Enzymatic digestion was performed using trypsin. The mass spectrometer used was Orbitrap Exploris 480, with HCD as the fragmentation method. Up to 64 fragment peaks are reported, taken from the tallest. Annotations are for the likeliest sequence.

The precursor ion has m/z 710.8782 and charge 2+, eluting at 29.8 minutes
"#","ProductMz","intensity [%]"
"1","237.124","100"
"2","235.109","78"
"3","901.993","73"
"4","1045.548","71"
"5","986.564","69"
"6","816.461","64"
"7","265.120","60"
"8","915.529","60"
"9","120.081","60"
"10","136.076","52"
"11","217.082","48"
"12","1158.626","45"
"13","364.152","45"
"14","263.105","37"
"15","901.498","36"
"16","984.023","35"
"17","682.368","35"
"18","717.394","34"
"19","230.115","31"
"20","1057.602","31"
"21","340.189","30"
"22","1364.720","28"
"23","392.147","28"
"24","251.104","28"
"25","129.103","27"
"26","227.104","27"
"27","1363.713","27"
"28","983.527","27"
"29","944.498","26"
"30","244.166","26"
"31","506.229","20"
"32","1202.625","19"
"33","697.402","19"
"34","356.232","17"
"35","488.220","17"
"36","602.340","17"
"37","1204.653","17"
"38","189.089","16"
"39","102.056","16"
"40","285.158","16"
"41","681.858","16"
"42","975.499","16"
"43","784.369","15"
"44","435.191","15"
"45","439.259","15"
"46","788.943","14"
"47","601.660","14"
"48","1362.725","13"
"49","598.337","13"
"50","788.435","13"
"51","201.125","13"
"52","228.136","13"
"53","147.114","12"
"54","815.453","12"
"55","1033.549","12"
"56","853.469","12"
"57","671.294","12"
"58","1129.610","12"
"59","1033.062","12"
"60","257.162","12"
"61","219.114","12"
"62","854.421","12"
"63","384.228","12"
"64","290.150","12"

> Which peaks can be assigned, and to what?
y6 (717.394), y7 +V (816.461), y8 +V (915.529), y9 +A (986.564), y10 +A (1057.602), y11 +F (1204.653), b2 +SE (217.082), b3 +F (364.152), b4 +A (435.191), b5 +A (506.229), b9 (975.499), b11 +VQ (1202.625), y1-H2O (102.056), y2-H2O (201.125), b5-H2O (488.220), a2 (189.089), internal-FAA (290.150), imm F (120.081)

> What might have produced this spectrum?
SEFAAVVDRVQVT
Confidence: almost certain